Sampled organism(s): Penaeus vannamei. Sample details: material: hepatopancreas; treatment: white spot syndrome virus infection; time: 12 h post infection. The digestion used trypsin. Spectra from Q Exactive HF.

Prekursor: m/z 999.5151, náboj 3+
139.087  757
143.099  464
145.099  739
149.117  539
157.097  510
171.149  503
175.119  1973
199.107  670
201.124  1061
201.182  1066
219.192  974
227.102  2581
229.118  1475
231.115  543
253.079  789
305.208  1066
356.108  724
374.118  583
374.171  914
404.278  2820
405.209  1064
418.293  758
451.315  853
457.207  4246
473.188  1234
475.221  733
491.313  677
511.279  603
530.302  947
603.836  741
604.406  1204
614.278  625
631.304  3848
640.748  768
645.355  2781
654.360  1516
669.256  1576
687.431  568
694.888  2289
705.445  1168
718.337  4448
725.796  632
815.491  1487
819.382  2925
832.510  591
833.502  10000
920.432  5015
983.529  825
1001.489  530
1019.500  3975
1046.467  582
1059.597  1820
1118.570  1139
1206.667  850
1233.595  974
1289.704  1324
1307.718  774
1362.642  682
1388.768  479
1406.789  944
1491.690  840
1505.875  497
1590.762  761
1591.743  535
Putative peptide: (+304.21)-VSLTQPEFTVVEEDVVTTSPETER
Confidence in the match: 99%
Mods: an iTRAQ 8-plex tag on the N-terminus | Precursor error: +1.8 ppm | Bonds covered: 19 of 23 | Protein: Uncharacterized protein (C7M84_022486, A0A423U6K0) | Residues: 515-538 | Order not fixed by the main ion series: L3-T4, P6-E7, P20-E21, T22-E23
Explained peaks:
- 833.502: b_5
- 920.432: y_8
- 718.337: y_6
- 1019.500: y_9
- 631.304: y_5
- 819.382: y_7
- 404.278: b_1
- 227.102: internal-PE
- 175.119: y_1
- 1059.597: b_7
- 815.491: b_5-H2O
- 229.118: internal-VE
- 1289.704: b_9-H2O
- 473.188: internal-VEED
- 705.445: b_4
- 1118.570: y_10
- 405.209: y_3
- 201.124: internal-SL
- 1233.595: y_11
- 1406.789: b_10
- 374.171: internal-PEF
- 1206.667: b_8
- 1491.690: y_13
- 1307.718: b_9
- 1590.762: y_14
- 475.221: internal-PEFT
- 356.108: internal-EED-H2O
- 1362.642: y_12
- 491.313: b_2
- 199.107: internal-PE-CO
- 614.278: y_5-NH3
- 374.118: internal-EED
- 687.431: b_4-H2O
- 1001.489: y_9-H2O
- 1388.768: b_10-H2O